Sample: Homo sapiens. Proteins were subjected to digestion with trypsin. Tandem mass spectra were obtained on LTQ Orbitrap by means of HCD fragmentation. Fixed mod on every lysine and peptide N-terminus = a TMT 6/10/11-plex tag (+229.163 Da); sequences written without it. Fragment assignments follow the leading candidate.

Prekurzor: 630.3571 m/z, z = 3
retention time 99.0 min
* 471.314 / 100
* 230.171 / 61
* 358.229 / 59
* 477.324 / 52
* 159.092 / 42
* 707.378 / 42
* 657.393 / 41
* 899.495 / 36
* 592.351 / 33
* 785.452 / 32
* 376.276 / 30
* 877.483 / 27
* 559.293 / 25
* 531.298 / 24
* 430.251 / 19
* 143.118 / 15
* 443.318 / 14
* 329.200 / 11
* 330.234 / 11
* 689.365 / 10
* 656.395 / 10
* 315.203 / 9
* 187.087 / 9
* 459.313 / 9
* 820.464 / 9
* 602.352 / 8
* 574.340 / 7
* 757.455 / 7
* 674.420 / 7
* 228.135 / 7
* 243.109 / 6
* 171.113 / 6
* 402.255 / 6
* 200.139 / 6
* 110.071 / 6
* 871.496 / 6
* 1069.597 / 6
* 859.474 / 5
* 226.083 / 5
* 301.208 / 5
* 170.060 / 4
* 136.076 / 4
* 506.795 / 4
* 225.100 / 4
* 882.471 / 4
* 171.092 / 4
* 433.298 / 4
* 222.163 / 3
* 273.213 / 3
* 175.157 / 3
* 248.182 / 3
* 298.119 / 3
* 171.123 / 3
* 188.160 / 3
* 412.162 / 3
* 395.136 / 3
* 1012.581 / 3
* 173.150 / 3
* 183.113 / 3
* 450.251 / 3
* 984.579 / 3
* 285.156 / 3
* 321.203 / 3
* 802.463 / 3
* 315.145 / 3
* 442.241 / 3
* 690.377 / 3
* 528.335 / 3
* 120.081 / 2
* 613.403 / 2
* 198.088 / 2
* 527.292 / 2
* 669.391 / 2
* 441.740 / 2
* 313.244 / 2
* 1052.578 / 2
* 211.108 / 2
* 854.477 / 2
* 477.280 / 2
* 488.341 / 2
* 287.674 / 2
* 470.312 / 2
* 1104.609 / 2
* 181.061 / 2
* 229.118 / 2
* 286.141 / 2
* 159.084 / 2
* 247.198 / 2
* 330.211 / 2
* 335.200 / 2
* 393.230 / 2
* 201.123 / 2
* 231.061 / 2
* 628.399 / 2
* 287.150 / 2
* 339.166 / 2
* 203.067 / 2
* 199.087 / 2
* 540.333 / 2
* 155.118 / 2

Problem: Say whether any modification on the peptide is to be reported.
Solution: No, none to report.

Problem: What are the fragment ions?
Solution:
mz,ion
376.276,y1 +K
477.324,y2 +T
592.351,y3 +D
707.378,y4 +D
820.464,y5 +L
877.483,y6 +G
1104.609,y8 +NL
358.229,b1 +Q
471.314,b2 +I
657.393,b3 +W
785.452,b4 +Q
899.495,b5 +N
1012.581,b6 +L
1069.597,b7 +G
459.313,y2-H2O
574.340,y3-H2O
287.674,y3-H2O++
689.365,y4-H2O
859.474,y6-H2O
882.471,b5-NH3
1052.578,b7-NH3
330.234,a1
443.318,a2
757.455,a4
871.496,a5
984.579,a6
143.118,int(LG-CO)
171.113,int(LG)
200.139,int(NL-CO)
201.123,int(LD-CO)
203.067,int(DD-CO)
228.135,int(NL)
229.118,int(LD)
231.061,int(DD)
243.109,int(QN)
285.156,int(NLG)
286.141,int(GLD)
287.150,int(WQ-CO)
315.145,int(WQ)
159.092,immonium W
230.171,tag ion

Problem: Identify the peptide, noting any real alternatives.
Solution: QIWQNLGLDDTK (high, 99%)

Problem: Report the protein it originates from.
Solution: Alanine--tRNA ligase, cytoplasmic (AARS1, P49588), residues 154 to 165.

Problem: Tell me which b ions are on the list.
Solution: b1, b2, b3, b4, b5, b6 and b7.